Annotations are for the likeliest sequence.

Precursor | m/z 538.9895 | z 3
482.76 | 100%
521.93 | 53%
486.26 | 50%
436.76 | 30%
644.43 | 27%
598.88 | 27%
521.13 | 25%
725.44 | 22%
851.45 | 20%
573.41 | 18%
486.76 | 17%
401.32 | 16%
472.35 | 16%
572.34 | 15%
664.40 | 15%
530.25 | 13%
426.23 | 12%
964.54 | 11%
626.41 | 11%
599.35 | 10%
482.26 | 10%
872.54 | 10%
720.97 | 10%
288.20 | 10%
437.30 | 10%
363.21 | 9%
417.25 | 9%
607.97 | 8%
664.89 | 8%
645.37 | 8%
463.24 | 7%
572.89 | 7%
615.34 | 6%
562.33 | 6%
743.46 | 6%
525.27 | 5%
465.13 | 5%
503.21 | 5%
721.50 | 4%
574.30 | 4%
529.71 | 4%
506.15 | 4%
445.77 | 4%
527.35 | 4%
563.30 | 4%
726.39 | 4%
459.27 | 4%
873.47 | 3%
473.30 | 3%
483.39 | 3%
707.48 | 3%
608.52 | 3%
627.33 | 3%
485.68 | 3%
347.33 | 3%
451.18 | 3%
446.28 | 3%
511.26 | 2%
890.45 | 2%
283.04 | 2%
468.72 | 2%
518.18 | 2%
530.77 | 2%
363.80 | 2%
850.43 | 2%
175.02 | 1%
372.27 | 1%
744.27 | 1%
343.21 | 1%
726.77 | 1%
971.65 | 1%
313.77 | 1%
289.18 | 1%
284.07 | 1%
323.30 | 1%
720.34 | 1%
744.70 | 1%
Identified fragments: y2+ +LR (288.20); y3+ +L (401.32); y4+ +A (472.35); y5+ +T (573.41); y6+ +A (644.43); y7+ +V (743.46); y8++ +F (445.77); y9++ +Y (527.35); b2+ +(+304.21)-SA (463.24); b3+ +V (562.33); b4+ +Y (725.44); b5+ +F (872.54); b6+ +V (971.65); b6++ (486.26); b7++ +A (521.93); b8++ +T (572.34); b9++ +A (607.97); b10++ +L (664.40); b11++ +L (720.97); y6-H2O+ (626.41); b4-H2O+ (707.48); b9-H2O++ (598.88); y7-H2O++ or b4++ (363.21); b5++ or y8-H2O++ (436.76); y4+ iso1 (473.30); y5+ iso1 (574.30); y6-H2O+ iso1 (627.33); y6+ iso1 (645.37); b4+ iso1 (726.39); y7+ iso1 (744.27); b5+ iso1 (873.47)
Peptide matches:
- (+304.21)-SAVYFVATALLR	0.99
Modifications: a TMTpro tag on the N-terminus | Mass error: +0.1 ppm | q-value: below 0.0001 | Order not shown by the fragments: S1-A2

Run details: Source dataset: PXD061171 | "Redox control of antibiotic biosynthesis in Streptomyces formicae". The sample derives from Streptomyces formicae. Sample details: material: whole-cell biomass; medium: SFM agar; time: 5 days growth. Proteolysis was carried out with trypsin. Data were collected with CID fragmentation on Orbitrap Eclipse. Low-resolution MS/MS; allow 0.5 m/z on fragment masses.